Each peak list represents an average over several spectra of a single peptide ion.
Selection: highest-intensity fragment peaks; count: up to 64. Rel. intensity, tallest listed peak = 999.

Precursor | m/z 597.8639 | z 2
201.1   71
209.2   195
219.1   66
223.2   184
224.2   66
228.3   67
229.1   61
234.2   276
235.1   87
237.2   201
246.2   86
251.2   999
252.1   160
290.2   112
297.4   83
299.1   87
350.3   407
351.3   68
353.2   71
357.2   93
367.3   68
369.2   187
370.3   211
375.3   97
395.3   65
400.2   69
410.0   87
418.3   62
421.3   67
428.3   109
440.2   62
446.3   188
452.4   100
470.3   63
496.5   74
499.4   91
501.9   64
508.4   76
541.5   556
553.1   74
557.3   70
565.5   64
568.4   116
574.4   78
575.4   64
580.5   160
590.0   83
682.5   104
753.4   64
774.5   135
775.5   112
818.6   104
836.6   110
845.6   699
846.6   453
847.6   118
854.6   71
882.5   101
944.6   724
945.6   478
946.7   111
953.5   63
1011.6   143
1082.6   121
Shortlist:
  IHVATVQSLVK	99%
PTMs: none | Protein: Type I restriction enzyme EcoKI endonuclease subunit (hsdR, P08956) | Order not fixed by the main ion series: T5-V6, V10-K11
Peak assignments: a(2) 223.2 | y(2)-H2O 228.3 | b(2)-NH3 234.2 | y(2) 246.2 | b(2) 251.2 | b(3) 350.3 | b(3)+i 351.3 | b(7)²⁺ 375.3 | b(4) 421.3 | y(4)-H2O 428.3 | y(4) 446.3 | y(10)²⁺ 541.5 | y(5) 574.4 | y(7) 774.5 | b(8) 836.6 | y(8) 845.6 | y(8)+i 846.6 | y(9) 944.6 | y(9)+i 945.6

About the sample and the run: The sample under study is from Escherichia coli. Fragmented by HCD. Fragment m/z values are accurate only to about 0.5.